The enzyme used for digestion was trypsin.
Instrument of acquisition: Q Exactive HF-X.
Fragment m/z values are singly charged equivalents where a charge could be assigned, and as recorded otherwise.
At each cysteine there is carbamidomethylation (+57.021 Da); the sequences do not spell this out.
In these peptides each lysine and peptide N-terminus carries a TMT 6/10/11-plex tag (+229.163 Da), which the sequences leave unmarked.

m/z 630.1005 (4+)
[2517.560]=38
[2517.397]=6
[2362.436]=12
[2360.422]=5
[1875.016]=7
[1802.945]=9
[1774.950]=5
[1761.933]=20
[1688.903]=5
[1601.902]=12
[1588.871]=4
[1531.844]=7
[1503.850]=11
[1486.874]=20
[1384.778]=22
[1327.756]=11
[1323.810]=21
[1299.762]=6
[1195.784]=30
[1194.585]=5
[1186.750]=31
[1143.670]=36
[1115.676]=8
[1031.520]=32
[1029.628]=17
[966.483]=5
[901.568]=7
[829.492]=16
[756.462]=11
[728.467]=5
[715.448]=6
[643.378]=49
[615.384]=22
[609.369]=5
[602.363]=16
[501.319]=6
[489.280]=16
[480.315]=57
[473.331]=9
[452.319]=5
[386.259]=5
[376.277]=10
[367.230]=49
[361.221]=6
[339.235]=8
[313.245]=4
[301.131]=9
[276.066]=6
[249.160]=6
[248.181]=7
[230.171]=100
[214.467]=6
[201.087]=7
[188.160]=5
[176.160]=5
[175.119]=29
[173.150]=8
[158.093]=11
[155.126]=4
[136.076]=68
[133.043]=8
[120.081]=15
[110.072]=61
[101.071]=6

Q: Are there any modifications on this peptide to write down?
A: No, there is none to report.

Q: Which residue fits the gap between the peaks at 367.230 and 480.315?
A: A residue mass of 113.084, that of leucine or isoleucine (L/I), matches the observed gap of 113.085.

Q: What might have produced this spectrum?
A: {"HLYICDYHKNLIQSVR": 0.99}

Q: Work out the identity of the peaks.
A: immonium Q (101.071), immonium H (110.072), immonium C(cam) (133.043), immonium Y (136.076), y1-NH3 (158.093), y1 (175.119), whole tag (230.171), int CD (276.066), int YH (301.131), a1 (339.235), y3 (361.221), b1 (367.230), a2 (452.319), b2 (480.315), y4 (489.280), y5 (602.363), int HKN (609.369), a3 (615.384), b3 (643.378), y6 (715.448), a4 (728.467), b4 (756.462), y7 (829.492), b6 (1031.520), y8 (1186.750), b7 (1194.585), y9 (1323.810), y10 (1486.874), y11 (1601.902), b9 (1688.903), y12 (1761.933), a10 (1774.950), b10 (1802.945), y13 (1875.016), parent (2517.397)

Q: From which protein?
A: Histone deacetylase complex subunit SAP30 (SAP30, O75446), residues 108 to 123.